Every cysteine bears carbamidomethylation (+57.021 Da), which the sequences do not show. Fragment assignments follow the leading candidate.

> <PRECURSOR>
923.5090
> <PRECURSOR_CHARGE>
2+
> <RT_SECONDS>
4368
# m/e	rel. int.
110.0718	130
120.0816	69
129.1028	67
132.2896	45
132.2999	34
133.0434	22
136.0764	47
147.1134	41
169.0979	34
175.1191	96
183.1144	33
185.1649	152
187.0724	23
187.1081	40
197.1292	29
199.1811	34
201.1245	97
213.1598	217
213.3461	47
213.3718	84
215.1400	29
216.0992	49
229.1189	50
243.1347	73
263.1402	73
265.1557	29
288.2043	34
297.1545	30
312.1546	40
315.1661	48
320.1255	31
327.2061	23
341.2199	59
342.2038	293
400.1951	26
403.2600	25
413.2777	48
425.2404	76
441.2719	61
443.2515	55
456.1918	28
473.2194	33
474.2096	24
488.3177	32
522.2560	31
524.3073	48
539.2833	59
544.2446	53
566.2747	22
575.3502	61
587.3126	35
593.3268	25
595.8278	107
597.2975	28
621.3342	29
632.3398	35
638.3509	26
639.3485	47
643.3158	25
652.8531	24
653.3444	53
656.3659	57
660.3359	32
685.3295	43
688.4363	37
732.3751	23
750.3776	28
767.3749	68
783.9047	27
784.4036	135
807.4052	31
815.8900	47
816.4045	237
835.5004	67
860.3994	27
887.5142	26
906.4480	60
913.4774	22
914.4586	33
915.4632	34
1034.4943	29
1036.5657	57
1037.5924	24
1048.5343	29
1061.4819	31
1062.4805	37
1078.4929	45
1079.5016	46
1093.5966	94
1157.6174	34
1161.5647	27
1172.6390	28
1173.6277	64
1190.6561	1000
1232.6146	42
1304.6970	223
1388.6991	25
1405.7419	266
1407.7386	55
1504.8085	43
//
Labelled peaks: y1 175.1191 | y2 288.2043 | y4 488.3177 | y5 575.3502 | y6 688.4363 | y7 835.5004 | y9 1036.5657 | y10 1093.5966 | y11 1190.6561 | y11++ 595.8278 | y12 1304.6970 | y12++ 652.8531 | y13 1405.7419 | y14 1504.8085 | b2 213.1598 | b3 342.2038 | b4 441.2719 | b6 656.3659 | y11-H2O 1172.6390 | y11-NH3 1173.6277 | y11-NH3++ 587.3126 | y13-NH3 1388.6991 | b5-H2O 524.3073 | b6-H2O 638.3509 | a2 185.1649 | a4 413.2777 | VT-H2O internal 183.1144 | VT internal 201.1245 | LE-CO internal 215.1400 | TN internal 216.0992 | EV internal 229.1189 | LE internal 243.1347 | VTN-H2O internal 297.1545 | VTN internal 315.1661 | LEVT internal 443.2515 | F immonium 120.0816
Peptide candidates:
1) VLEVTNPGNSFLSTVIR: 0.99
PTMs: none | Theoretical neutral mass: 1844.9996 Da | Precursor error: +2.1 ppm | Intensity explained: 57% | Cleavages seen: 13 of 16 | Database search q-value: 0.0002 | Protein: UDP-glucuronosyltransferase (ugt1b2, D3XD61) | Residues whose order the peaks leave open: V1-L2, N9-S10, T14-V15

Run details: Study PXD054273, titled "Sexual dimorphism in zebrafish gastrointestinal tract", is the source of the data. The material is from Danio rerio. GI tract homogenized in 1% SDS with sonication; proteins run ~2 cm into 12% SDS-PAGE, in-gel reduction, alkylation and trypsin digestion; peptides extracted with formic acid/acetonitrile; label-free LC-MS/MS on Q Exactive HF. Sample conditions: material: gastrointestinal tract. Proteins were cut into peptides with trypsin. Instrument and fragmentation method: Q Exactive HF, HCD.